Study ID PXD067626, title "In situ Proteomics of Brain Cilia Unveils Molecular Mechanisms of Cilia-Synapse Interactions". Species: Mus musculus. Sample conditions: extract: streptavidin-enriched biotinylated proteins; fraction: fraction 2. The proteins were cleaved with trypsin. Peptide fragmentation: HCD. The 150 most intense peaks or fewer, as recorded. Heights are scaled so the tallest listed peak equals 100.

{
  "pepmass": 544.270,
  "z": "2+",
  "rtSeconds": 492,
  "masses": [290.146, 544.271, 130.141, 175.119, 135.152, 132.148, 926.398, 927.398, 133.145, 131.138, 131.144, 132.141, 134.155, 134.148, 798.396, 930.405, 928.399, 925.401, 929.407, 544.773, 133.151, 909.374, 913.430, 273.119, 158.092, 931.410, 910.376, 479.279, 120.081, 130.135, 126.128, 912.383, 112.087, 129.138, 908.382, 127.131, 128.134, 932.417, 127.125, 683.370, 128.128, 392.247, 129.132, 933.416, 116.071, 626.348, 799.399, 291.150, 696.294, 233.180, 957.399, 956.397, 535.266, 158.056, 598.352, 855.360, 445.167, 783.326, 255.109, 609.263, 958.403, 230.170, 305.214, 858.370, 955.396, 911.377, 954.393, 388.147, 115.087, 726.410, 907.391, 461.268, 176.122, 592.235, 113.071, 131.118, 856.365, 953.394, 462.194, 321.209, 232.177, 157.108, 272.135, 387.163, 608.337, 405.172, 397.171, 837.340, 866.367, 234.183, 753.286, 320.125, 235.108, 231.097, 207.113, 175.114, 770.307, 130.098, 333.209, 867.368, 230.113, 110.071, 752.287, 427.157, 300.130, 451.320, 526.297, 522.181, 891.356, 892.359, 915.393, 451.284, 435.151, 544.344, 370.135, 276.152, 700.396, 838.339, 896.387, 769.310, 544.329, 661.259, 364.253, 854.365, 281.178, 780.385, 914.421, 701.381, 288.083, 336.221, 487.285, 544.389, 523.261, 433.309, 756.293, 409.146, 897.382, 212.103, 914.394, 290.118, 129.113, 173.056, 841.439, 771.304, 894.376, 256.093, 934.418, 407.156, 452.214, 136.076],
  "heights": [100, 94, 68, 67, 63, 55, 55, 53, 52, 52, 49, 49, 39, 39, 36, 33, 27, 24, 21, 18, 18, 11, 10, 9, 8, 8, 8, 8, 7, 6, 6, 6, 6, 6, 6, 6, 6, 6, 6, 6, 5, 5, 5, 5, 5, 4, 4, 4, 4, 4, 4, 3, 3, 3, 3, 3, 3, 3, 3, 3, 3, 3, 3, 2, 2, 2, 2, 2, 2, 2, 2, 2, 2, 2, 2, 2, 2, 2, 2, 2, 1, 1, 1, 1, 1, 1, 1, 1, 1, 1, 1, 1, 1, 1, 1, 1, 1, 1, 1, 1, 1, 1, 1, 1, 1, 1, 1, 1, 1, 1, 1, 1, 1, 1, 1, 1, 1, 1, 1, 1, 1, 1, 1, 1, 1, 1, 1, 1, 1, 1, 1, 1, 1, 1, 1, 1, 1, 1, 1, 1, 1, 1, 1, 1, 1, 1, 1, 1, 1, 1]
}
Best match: (tmtpro)-SSFGDDR, probability 99%
Mods: a TMTpro tag on the N-terminus
Formula: C39[13C]7H71N11[15N]2O17
Theoretical neutral mass: 1086.5266 Da
Cleavages seen: 6 of 6
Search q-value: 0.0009
Source protein: Propionyl-CoA carboxylase alpha chain, mitochondrial (Pcca, Q91ZA3)
Observed mass: 1086.525 Da
Termini: one end was not made by the enzyme
Order taken from the database: none
What each peak is: 112.087 = imm. R-NH3, 120.081 = imm. F, 126.128 = reporter, 127.125 = reporter, 127.131 = reporter, 128.128 = reporter, 128.134 = reporter, 129.113 = imm. R, 129.132 = reporter, 129.138 = reporter, 130.135 = reporter, 130.141 = reporter, 131.138 = reporter, 131.144 = reporter, 132.141 = reporter, 132.148 = reporter, 133.145 = reporter, 133.151 = reporter, 134.148 = reporter, 134.155 = reporter, 135.152 = reporter, 157.108 = y1-H2O, 158.092 = y1-NH3, 173.056 = int(GD), 175.119 = y1, 176.122 = y1 isotope, 207.113 = int(SF-CO), 235.108 = int(SF), 272.135 = y2-H2O, 273.119 = y2-NH3, 288.083 = int(GDD), 290.146 = y2, 291.150 = y2 isotope, 305.214 = cleaved tag, 320.125 = int(FGD), 364.253 = a1, 387.163 = y3-H2O, 388.147 = y3-NH3, 392.247 = b1, 405.172 = y3, 407.156 = int(SFGD), 435.151 = int(FGDD), 445.167 = y4-NH3, 451.284 = a2, 461.268 = b2-H2O, 462.194 = y4, 479.279 = b2, 535.266 = prec-H2O++, 544.271 = prec++, 592.235 = y5-NH3, 598.352 = a3, 608.337 = b3-H2O, 609.263 = y5, 626.348 = b3, 683.370 = b4, 696.294 = y6, 780.385 = b5-H2O, 798.396 = b5, 799.399 = b5 isotope, 913.430 = b6